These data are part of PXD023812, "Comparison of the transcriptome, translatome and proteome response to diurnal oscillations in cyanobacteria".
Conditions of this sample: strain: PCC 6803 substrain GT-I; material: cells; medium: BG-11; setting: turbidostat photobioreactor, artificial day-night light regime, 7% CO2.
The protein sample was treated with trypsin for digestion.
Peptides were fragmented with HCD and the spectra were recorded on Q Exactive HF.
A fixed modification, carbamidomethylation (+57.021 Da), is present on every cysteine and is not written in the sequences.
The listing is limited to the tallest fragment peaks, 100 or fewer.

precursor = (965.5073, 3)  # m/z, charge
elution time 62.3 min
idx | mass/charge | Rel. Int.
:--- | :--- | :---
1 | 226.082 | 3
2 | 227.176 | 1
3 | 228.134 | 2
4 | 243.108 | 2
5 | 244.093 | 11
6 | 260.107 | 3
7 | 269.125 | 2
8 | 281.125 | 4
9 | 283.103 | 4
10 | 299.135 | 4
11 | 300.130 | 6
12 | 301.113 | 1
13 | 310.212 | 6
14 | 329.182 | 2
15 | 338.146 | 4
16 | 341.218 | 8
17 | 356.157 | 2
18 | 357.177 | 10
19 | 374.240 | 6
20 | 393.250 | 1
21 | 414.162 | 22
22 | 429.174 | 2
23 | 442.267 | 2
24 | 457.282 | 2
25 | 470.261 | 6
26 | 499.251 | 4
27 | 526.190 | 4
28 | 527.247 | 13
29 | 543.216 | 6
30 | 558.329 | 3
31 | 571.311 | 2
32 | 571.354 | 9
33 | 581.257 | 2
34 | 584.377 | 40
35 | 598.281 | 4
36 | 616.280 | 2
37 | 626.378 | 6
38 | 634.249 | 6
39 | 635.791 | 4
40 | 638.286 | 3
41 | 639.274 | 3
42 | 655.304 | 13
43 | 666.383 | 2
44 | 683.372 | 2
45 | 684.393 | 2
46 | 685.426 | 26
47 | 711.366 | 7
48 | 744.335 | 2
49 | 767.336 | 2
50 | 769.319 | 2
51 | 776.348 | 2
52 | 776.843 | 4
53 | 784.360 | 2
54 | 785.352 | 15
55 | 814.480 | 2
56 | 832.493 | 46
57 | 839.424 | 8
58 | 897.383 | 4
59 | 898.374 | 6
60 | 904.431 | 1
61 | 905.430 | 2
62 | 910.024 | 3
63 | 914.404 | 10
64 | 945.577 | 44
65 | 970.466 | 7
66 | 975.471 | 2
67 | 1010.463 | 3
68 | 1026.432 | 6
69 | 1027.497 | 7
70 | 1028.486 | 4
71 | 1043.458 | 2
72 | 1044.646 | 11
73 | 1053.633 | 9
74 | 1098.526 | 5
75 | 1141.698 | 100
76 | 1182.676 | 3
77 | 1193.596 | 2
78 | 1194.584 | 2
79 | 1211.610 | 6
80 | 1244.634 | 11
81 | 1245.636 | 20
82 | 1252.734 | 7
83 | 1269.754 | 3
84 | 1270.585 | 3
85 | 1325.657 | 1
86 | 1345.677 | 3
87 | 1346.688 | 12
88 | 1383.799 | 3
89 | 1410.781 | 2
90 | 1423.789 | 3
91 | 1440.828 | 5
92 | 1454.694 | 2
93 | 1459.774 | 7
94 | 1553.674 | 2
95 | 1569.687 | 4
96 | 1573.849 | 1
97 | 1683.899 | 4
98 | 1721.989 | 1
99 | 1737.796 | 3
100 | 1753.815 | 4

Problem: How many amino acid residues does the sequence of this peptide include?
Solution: Peptide length = 27 residues.

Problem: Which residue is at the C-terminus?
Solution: Lysine (K)

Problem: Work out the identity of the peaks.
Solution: y4 at 374.240, y6 at 584.377, y7 at 685.426, y8 at 832.493, y9 at 945.577, y10 at 1044.646, y11 at 1141.698, y11^2+ at 571.354, y12 at 1269.754, y13 at 1383.799, y14 at 1440.828, y16 at 1683.899, b6 at 598.281, b7 at 711.366, b8 at 839.424, b9 at 970.466, b10 at 1098.526, b11 at 1211.610, b12 at 1325.657, b13 at 1454.694, b16 at 1753.815, y8-H2O at 814.480, y12-NH3 at 1252.734, y12-H2O^2+ at 626.378, y14-NH3 at 1423.789, y25-H2O^2+ at 1346.688, b6-NH3 at 581.257, b11-H2O at 1193.596, b11-NH3 at 1194.584, a7 at 683.372, internal LN at 228.134, internal NQ at 243.108, internal QM at 260.107, internal PSN-H2O at 281.125, internal NEG-H2O at 283.103, internal PSN at 299.135, internal GNQ at 300.130, internal NEG at 301.113, internal PVI at 310.212, internal PSND at 414.162, internal EGNQ at 429.174, internal PVIF at 457.282, internal PSNDI at 527.247, internal PVIFT at 558.329, internal PSNDIQ at 655.304

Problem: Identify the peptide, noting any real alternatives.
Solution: ALPSNDIQMQLNEGNQPVIFTPLGGLK (near certain)
Probable second peptide in the scan: GADLLLTPELALCGYPPK, 2+, precursor 964.52. Ions: b3 at 244.093, y3 at 341.218, b4 at 357.177, b5 at 470.261, b7 at 684.393, y11 at 1244.634, y12 at 1345.677